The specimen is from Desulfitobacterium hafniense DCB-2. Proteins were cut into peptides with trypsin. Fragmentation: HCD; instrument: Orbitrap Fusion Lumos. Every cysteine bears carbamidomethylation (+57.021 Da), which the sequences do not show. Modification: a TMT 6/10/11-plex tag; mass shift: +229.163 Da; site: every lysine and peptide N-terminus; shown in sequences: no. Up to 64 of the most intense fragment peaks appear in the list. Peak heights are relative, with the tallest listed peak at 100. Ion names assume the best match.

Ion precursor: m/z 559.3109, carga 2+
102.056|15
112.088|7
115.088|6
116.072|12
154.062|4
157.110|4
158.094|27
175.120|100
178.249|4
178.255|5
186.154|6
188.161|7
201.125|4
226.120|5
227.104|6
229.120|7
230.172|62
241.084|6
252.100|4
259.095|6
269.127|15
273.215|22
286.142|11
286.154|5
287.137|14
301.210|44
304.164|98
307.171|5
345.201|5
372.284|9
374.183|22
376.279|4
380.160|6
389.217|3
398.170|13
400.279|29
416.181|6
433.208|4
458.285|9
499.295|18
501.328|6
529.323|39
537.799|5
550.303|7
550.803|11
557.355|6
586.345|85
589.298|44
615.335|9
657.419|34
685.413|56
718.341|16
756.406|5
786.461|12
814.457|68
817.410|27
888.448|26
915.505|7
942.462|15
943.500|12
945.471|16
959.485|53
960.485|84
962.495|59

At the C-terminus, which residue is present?
R, arginine.

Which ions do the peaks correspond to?
y1 (175.120), y2 (304.164), y3 (433.208), y5 (589.298), y6 (718.341), y7 (817.410), b1 (301.210), b2 (400.279), b3 (529.323), b4 (586.345), b5 (685.413), b6 (814.457), b7 (943.500), y1-H2O (157.110), y1-NH3 (158.094), y2-H2O (286.154), y2-NH3 (287.137), y3-NH3 (416.181), a1 (273.215), a2 (372.284), a3 (501.328), a5 (657.419), a6 (786.461), a7 (915.505), prec-H2O++ (550.303), prec-NH3++ (550.803), internal VE-CO (201.125), internal VE (229.120), internal EE-H2O (241.084), internal EE (259.095), internal VEG (286.142), Imm-E (102.056), Imm-R-NH3 (112.088), whole tag (230.172)

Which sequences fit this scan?
AVEGVEER, probability 0.99